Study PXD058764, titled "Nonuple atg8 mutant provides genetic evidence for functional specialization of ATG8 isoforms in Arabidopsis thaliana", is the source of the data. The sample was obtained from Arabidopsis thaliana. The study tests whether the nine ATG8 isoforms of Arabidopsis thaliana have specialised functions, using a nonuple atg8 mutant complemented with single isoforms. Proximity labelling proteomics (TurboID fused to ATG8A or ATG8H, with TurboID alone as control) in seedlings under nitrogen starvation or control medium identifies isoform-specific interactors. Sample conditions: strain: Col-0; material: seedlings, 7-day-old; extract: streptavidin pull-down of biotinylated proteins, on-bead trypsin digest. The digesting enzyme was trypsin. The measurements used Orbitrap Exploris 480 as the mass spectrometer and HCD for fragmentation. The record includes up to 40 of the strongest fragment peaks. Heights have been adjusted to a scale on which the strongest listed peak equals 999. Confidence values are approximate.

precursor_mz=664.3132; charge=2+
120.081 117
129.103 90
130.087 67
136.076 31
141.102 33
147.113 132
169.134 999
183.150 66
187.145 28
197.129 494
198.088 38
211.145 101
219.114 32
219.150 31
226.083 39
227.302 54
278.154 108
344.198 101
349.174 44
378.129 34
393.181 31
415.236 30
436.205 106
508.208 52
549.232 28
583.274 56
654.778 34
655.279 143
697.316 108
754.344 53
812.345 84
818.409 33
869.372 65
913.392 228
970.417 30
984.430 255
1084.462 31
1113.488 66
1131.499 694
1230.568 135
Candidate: PVFATDNFSSDK
Reliability: 0.99
PTMs: none
Elemental formula: C59H86N14O21
Calculated mass: 1326.6092 Da
Mass error: +2.0 ppm
Intensity explained: 78%
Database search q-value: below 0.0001
Precursor neutral mass: 1326.612 Da
Residues whose order the peaks leave open: S10-D11
Peaks accounted for:
imm F	120.081
y1-18	129.103
y1-17	130.087
y1	147.113
a2	169.134
b2	197.129
internal FA	219.114
b3	344.198
y3	349.174
b4	415.236
y4	436.205
y5	583.274
y6	697.316
y7	812.345
y8	913.392
y9	984.430
y10-18	1113.488
y10	1131.499
y11	1230.568